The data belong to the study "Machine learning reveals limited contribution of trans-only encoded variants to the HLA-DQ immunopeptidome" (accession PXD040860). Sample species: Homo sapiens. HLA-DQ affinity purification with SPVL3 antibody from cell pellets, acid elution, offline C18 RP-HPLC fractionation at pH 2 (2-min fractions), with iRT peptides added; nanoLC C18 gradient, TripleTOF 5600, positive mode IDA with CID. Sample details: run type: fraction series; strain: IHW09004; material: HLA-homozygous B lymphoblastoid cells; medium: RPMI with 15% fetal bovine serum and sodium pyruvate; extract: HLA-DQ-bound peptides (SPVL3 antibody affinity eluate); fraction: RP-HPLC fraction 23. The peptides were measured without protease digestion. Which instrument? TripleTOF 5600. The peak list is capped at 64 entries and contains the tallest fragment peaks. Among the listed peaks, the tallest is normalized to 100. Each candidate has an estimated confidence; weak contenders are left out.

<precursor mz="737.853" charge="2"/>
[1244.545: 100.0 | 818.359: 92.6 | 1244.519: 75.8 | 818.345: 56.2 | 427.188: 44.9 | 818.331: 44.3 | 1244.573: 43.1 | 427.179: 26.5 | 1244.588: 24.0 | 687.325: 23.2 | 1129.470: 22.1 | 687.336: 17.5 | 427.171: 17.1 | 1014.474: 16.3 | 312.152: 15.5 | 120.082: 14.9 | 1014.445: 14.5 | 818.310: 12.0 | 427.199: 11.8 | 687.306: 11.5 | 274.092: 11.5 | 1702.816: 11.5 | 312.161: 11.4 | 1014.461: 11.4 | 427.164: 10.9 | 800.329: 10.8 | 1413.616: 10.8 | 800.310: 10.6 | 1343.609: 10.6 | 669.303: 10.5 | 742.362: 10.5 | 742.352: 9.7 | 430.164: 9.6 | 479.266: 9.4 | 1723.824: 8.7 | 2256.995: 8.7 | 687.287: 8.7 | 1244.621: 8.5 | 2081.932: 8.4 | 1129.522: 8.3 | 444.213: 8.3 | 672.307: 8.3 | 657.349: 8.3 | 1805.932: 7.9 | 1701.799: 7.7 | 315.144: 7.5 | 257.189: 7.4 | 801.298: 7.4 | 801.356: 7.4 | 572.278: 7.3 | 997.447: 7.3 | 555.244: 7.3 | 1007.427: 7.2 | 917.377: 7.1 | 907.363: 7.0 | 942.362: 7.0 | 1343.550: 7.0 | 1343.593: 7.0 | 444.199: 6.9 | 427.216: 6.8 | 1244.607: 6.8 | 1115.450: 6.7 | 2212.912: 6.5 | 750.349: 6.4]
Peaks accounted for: 657.35 y6, 444.21 b3, 572.28 b4, 687.31 b5, 818.35 b6, 1014.47 b8, 1129.52 b9, 1244.52 b10, 1343.59 b11, 672.31 b11^2, 1014.45 y9-NH3, 427.20 b3-NH3, 555.24 b4-NH3, 669.30 b5-H2O, 800.33 b6-H2O, 801.30 b6-NH3, 997.45 b8-NH3, 312.15 int(PVD), 427.18 int(PVDD), 430.16 int(WQD)
Rank 1: KEWQDMPVDDVI [0.99]
Mods: none; Chemical formula: C65H99N15O22S; Cleavages seen: 8 of 11; Observed mass: 1473.691 Da